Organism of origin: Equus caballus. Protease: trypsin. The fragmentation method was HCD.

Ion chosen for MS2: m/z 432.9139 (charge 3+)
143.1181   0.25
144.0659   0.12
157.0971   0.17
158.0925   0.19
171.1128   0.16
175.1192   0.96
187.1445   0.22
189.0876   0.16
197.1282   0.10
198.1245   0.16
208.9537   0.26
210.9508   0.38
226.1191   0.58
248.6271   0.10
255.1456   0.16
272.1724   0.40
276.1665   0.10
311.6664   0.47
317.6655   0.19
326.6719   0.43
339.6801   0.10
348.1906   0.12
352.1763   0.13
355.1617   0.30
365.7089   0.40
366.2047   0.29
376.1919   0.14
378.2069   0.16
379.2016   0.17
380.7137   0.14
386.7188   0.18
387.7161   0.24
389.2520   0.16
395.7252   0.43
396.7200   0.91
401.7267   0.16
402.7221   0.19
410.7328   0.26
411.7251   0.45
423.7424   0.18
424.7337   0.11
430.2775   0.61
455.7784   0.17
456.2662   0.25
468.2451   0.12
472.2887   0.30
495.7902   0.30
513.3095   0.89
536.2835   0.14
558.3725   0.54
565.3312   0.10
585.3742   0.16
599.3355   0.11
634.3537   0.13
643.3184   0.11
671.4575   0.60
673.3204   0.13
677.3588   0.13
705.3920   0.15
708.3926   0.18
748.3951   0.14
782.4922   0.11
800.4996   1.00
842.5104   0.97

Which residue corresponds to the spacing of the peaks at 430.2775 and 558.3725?
Spacing 128.0950 -> lysine (K), residue mass 128.0950.

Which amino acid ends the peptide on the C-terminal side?
R (arginine).

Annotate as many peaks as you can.
175.1192 is y1 +R; 430.2775 is y4 +GVV; 558.3725 is y5 +K; 671.4575 is y6 +L; 800.4996 is y7 +E; 513.3095 is y9++ +PQ; 599.3355 is y11++ +GD; 157.0971 is b2 +VG; 158.0925 is y1-NH3; 782.4922 is y7-H2O; 455.7784 is y8-H2O++; 456.2662 is y8-NH3++; 355.1617 is int. PQE; 468.2451 is int. PQEL

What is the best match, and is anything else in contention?
VGDPQELKGVVR
Match confidence: 99%

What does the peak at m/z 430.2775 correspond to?
Peak at m/z 430.2775, assigned y4: the last 4 residues (GVVR), charge 1+.

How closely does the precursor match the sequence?
Using the theoretical m/z of 432.9139, one obtains an error of +0.1 ppm.

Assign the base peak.
The peak at m/z 800.4996 is the ion y7, which here means the last 7 residues (ELKGVVR), charge 1+.

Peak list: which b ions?
b2.